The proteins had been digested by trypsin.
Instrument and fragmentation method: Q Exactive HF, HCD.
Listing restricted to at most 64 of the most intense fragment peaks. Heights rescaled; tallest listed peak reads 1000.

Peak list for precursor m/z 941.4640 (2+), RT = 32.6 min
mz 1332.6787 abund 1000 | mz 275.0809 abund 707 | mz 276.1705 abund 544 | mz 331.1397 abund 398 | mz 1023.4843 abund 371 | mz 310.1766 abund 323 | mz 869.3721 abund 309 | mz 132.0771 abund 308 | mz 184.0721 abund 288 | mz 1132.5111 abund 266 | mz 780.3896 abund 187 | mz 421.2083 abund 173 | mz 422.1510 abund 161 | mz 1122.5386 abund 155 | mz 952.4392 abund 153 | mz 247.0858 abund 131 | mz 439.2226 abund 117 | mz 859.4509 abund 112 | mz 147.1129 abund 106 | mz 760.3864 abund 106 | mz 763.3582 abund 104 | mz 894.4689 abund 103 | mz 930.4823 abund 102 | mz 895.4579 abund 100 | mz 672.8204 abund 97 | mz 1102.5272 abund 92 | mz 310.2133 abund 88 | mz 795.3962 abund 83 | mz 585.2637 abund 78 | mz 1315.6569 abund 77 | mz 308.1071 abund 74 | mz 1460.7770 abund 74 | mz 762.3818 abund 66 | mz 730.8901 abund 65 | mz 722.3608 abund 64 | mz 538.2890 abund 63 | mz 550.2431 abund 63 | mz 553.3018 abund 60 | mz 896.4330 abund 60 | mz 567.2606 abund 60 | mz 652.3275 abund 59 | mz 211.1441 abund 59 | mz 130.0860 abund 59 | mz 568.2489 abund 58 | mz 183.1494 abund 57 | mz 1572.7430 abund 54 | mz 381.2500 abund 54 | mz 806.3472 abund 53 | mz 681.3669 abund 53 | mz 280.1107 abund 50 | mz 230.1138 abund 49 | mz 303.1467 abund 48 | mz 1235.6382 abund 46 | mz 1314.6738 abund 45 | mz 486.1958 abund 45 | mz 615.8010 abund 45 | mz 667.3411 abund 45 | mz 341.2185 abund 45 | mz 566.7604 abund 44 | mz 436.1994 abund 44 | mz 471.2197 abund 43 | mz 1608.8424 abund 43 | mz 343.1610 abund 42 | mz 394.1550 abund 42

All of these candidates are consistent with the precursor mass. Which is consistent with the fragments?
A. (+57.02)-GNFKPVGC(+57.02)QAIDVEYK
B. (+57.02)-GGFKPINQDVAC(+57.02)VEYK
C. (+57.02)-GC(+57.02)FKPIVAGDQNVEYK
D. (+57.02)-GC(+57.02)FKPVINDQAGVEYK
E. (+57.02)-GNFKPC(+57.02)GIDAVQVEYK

(+57.02)-GC(+57.02)FKPIVAGDQNVEYK, labeled C.

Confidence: 85%
Interpreted peaks: y1-NH3 = 130.0860; y1 = 147.1129; int PI-CO = 183.1494; int PI = 211.1441; a2 = 247.0858; b2 = 275.0809; int FK = 276.1705; int C(+57.02)F-CO = 280.1107; int C(+57.02)F = 308.1071; y2 = 310.1766; int PIV = 310.2133; int IVAG = 341.2185; int NVE = 343.1610; int PIVA = 381.2500; a3 = 394.1550; y3-H2O = 421.2083; b3 = 422.1510; int C(+57.02)FK = 436.1994; y3 = 439.2226; int QNVE = 471.2197; y4 = 538.2890; b4 = 550.2431; int PIVAGD = 553.3018; b11++ = 615.8010; y5 = 652.3275; b12++ = 672.8204; b13++ = 722.3608; y13++ = 730.8901; b6 = 760.3864; y6-H2O = 762.3818; y6-NH3 = 763.3582; y6 = 780.3896; b7 = 859.4509; b8 = 930.4823; y8 = 952.4392; y9 = 1023.4843; b10 = 1102.5272; y10 = 1122.5386; y11 = 1235.6382; y12-H2O = 1314.6738; y12-NH3 = 1315.6569; y12 = 1332.6787; y13 = 1460.7770; b14 = 1572.7430